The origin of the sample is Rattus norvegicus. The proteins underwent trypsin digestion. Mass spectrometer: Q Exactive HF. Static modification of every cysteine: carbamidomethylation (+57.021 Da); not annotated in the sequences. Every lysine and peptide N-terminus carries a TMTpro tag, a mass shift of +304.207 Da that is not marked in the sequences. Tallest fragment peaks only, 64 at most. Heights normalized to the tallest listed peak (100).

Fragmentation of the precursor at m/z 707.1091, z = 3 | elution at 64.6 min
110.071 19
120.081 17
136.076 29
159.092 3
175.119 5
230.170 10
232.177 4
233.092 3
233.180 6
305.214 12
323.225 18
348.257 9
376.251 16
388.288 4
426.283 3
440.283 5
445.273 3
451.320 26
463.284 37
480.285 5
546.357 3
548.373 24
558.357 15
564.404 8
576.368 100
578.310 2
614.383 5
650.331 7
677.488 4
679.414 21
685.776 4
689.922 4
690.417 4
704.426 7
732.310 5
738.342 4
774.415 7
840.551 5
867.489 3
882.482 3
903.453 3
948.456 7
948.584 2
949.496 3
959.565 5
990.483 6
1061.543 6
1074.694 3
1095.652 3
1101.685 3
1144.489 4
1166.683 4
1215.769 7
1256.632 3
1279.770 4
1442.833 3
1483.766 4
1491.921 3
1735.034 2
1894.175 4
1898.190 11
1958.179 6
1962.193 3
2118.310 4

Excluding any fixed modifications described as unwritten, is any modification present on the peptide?
Yes. To report: oxidation on M4.

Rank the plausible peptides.
KNPM(ox)ALYILK
Probability: 99%
Alternative assignments: nothing close

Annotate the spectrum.
- Imm-Y, 136.08
- y1, 451.32
- whole tag, 305.21
- y2, 564.40
- b6-64, 1215.77
- y4, 840.55
- b6, 1279.77
- b5, 1166.68
- y3, 677.49
- precursor-64(3+), 685.78
- b4, 1095.65
- b7, 1442.83
- b2(2+), 426.28
- b8-64, 1491.92
Probably co-isolated: EESPSNLATLCYK (3+), giving y2 614.38, b3 650.33, y3 774.42, b6 948.46, b7 1061.54